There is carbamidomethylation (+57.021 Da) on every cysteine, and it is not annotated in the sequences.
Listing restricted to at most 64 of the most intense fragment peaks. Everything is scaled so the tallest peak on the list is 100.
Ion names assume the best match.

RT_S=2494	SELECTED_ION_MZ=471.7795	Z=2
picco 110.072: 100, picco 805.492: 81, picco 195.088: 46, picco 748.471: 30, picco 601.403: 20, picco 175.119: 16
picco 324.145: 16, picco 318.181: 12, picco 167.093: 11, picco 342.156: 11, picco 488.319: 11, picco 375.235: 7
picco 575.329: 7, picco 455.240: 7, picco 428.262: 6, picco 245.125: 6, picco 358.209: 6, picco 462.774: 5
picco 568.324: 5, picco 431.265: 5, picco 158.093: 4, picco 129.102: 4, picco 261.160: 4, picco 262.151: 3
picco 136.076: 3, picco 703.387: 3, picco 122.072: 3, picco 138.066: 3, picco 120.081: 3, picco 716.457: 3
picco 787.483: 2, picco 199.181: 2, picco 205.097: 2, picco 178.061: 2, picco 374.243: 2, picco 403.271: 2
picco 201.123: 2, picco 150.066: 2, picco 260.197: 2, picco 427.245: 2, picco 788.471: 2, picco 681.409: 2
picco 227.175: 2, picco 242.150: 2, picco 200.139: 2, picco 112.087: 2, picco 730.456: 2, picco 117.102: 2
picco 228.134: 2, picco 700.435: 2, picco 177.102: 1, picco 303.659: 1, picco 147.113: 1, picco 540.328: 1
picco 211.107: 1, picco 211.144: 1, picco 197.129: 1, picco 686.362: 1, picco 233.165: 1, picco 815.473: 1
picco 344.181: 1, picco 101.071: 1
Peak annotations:
175.12  y1 +R
262.15  y2 +S
375.24  y3 +L
488.32  y4 +I
601.40  y5 +L
748.47  y6 +F
805.49  y7 +G
195.09  b2 +HG
342.16  b3 +F
455.24  b4 +L
568.32  b5 +I
681.41  b6 +L
158.09  y1-NH3
245.13  y2-NH3
358.21  y3-NH3
730.46  y6-H2O
787.48  y7-H2O
788.47  y7-NH3
324.15  b3-H2O
167.09  a2
427.25  a4
540.33  a5
462.77  prec-H2O²⁺
177.10  internal GF-CO
199.18  internal LI-CO
201.12  internal LS
205.10  internal GF
227.18  internal LI
233.17  internal FL-CO
261.16  internal FL
318.18  internal GFL
374.24  internal FLI
431.27  internal GFLI
110.07  immonium H
112.09  immonium R-NH3
120.08  immonium F
Candidate sequences: {"HGFLILSR": "99%"}
Calculated mass: 941.5447 Da
Observed mass: 941.544 Da
Order not shown by the fragments: none

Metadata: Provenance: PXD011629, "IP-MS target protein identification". Experimental condition: material: SDS-PAGE gel band of immunoprecipitate; treatment: immunoprecipitation with monoclonal antibody; extract: antibody pull-down, in-gel digest. Digested with trypsin. Tandem mass spectra were obtained by HCD.